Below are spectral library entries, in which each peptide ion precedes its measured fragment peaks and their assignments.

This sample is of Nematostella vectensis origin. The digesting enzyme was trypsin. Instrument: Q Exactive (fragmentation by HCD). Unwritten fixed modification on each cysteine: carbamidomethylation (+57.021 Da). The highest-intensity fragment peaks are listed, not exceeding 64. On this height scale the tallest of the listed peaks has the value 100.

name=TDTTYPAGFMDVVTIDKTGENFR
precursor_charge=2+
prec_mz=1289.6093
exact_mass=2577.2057
#Mass,Abundance [%],Annotation
185.092,7,
217.082,12,b2
237.690,5,
318.128,5,b3
334.258,5,
345.191,6,
383.156,12,
401.167,29,b4-H2O
436.227,7,y3
488.310,10,
489.233,8,
504.230,6,int PAGFM
520.198,6,
546.222,7,
564.230,19,b5-H2O
582.234,6,b5
603.336,11,
619.262,26,
622.288,8,y5
690.327,7,
717.342,10,
718.335,6,
723.341,11,y6
789.386,7,
804.380,7,y14-NH3^2+
817.399,21,
851.435,48,y7
914.938,10,y16^2+
917.477,5,
958.507,6,
958.979,7,
966.466,44,y8
976.535,23,
998.995,100,y18^2+
1014.570,21,
1030.542,29,
1046.584,5,
1063.560,12,
1079.559,9,y9
1080.524,10,y19^2+
1112.603,8,
1131.045,7,y20^2+
1143.638,9,
1180.594,51,y10
1182.071,10,
1229.666,11,
1271.718,9,
1279.673,29,y11
1280.627,29,
1281.112,27,precursor-NH3^2+
1330.714,9,
1378.724,31,y12
1493.760,19,y13
1529.704,6,
1591.810,7,
1624.802,22,y14
1666.895,8,
1667.862,7,
1690.800,11,
1761.853,24,
1828.881,11,y16
1899.918,11,y17
1996.981,90,y18
2229.640,7,
//
Reliability: high